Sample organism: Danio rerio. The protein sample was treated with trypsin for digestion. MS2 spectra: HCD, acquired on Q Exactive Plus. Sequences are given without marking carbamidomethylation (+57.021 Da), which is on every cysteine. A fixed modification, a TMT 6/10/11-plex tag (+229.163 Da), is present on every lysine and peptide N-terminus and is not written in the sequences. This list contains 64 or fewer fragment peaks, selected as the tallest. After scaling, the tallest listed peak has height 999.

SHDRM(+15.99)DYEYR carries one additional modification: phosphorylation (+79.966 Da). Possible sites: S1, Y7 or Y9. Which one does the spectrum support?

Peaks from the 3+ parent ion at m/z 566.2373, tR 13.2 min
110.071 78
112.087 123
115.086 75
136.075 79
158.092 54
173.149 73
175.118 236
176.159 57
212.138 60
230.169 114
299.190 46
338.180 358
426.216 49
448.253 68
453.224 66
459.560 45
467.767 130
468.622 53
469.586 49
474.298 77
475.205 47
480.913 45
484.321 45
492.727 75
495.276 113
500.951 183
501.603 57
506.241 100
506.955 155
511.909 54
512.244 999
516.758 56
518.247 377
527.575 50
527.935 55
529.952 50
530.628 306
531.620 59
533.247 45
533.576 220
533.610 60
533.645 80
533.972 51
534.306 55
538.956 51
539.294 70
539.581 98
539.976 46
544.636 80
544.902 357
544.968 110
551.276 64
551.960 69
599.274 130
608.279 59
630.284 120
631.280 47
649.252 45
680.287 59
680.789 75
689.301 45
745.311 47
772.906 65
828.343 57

Judged by y4 at 630.284, b3 at 649.252 and y5 at 745.311, the fit is to S1 and not to Y7. Supporting ion data: y2 at 338.180, y4 at 630.284 and y5 at 745.311. Fit: S1, not Y9. Site assignment: S1 (S(+79.97)HDRM(+15.99)DYEYR).

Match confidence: 99%
Annotation:
110.071,imm. H
112.087,imm. R-NH3
136.075,imm. Y
158.092,y1-NH3
175.118,y1
230.169,whole tag
338.180,y2
533.576,precursor-H3PO4+++
544.902,precursor-CH4SO+++
551.276,b3-H3PO4
630.284,y4
631.280,b8-H3PO4++
649.252,b3
745.311,y5
828.343,y6-CH4SO